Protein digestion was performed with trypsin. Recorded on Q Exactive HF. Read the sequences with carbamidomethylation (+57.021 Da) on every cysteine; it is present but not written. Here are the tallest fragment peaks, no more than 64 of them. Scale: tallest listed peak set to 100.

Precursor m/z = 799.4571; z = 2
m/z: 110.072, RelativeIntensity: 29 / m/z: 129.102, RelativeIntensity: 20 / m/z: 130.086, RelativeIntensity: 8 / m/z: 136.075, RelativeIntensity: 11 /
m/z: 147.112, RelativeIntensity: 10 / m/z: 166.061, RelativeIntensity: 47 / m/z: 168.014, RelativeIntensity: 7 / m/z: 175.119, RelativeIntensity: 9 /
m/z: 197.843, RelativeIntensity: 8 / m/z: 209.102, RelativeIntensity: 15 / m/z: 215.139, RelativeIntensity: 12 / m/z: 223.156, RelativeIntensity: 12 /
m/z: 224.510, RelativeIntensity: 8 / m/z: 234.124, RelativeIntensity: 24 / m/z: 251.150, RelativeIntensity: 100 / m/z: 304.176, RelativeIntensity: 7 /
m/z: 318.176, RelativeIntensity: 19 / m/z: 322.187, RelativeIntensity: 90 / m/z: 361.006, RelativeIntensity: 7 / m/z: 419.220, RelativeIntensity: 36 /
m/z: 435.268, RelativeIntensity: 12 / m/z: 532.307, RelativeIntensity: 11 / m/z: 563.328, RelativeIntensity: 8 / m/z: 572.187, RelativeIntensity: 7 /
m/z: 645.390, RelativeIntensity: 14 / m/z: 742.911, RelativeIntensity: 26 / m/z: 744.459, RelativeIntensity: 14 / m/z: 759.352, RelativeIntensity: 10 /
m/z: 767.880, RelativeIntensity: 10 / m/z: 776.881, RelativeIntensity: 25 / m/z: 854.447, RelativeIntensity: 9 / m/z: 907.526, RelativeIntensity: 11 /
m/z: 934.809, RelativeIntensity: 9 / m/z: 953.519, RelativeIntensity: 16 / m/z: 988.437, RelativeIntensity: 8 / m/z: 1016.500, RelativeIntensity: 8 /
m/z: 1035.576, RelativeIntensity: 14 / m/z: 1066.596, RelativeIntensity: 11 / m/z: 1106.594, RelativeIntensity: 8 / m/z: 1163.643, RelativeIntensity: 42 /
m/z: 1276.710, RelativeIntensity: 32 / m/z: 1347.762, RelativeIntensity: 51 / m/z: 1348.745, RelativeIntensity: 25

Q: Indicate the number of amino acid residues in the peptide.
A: The peptide is 16 residues long.

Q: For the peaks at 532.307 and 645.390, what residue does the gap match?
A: The residue mass of leucine or isoleucine (L/I) is 113.084, which matches the gap of 113.083.

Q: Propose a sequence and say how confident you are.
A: IHALGAQYVLITGGGK (prob. 0.99)

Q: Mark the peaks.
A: b2 (251.15), b3 (322.19), y14 (1347.76), y12 (1163.64), y5 (419.22), y13 (1276.71), imm. H (110.07), y15++ (742.91), y1-H2O (129.10), y4 (318.18), b9 (953.52), int. HA (209.10), y8 (744.46), y10 (1035.58), y7 (645.39), int. IT (215.14), b4 (435.27), a2 (223.16), y6 (532.31), imm. Y (136.08), y9 (907.53), b10 (1066.60), y1 (147.11), b8 (854.45), b6 (563.33), y1-NH3 (130.09), b3-H2O (304.18)